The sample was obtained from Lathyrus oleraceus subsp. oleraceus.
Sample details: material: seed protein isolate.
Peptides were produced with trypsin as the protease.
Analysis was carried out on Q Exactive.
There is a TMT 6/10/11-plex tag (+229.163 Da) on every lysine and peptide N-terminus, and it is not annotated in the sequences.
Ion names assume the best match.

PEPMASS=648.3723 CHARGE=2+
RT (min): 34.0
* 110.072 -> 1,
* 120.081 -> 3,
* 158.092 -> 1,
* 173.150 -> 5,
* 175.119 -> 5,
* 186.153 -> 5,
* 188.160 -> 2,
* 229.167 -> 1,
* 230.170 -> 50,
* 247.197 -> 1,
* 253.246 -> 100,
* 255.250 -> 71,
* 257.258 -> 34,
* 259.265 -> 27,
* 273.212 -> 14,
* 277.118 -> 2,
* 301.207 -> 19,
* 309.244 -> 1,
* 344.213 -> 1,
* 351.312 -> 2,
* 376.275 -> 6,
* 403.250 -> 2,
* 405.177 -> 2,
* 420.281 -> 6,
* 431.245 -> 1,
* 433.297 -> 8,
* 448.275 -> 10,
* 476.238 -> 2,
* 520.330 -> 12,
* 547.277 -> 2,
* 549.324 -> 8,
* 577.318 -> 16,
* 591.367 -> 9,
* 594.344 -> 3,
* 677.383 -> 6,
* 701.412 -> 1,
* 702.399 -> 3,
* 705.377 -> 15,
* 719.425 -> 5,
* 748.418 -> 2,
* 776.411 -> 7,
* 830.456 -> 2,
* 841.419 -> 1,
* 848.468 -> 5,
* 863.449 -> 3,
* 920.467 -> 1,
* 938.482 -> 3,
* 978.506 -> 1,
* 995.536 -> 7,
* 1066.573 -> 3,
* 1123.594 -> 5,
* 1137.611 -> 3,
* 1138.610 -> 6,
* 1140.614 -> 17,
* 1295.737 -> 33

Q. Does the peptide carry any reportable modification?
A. Nope.

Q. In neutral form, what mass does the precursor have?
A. The value is 1294.730 Da, the product of (m/z − 1.00728) and 2.

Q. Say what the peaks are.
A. 230.17 cleaved tag, 1295.74 precursor, 301.21 b1, 577.32 b3, 705.38 b4, 273.21 a1, 520.33 y3, 448.28 b2, 591.37 y4, 433.30 y2, 549.32 a3, 776.41 b5, 995.54 y7, 677.38 a4, 376.28 y1, 420.28 a2, 719.43 y5, 848.47 y6, 702.40 y5-NH3, 120.08 immonium F, 863.45 b6, 748.42 a5, 405.18 internal FEQ, 830.46 y6-H2O, 920.47 b7, 701.41 y5-H2O, 978.51 y7-NH3

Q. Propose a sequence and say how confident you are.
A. AFEQASGK - 99%

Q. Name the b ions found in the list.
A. b1, b2, b3, b4, b5, b6 and b7.

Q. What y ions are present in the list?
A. y1, y2, y3, y4, y5, y6 and y7.